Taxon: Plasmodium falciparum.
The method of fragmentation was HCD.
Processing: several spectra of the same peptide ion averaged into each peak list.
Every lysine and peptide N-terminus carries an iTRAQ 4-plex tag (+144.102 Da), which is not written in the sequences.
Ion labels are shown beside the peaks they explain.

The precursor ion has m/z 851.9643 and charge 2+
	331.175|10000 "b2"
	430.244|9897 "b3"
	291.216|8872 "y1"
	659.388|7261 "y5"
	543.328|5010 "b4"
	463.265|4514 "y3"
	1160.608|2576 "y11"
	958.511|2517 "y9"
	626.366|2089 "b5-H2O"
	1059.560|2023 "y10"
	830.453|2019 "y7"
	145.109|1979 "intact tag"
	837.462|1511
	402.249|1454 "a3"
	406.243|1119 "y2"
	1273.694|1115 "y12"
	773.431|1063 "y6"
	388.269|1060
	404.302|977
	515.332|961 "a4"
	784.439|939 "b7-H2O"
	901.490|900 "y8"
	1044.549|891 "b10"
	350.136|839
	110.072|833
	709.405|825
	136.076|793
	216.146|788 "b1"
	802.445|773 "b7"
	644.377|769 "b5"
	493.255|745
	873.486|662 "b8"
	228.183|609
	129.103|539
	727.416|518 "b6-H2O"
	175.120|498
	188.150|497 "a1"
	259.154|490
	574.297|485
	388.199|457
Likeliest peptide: ADVLTTGAGNPVGDK - very strong
Modifications: only the fixed ones; Monoisotopic mass: 1701.9141 Da; Matched intensity: 87%; Bond coverage: 13 of 14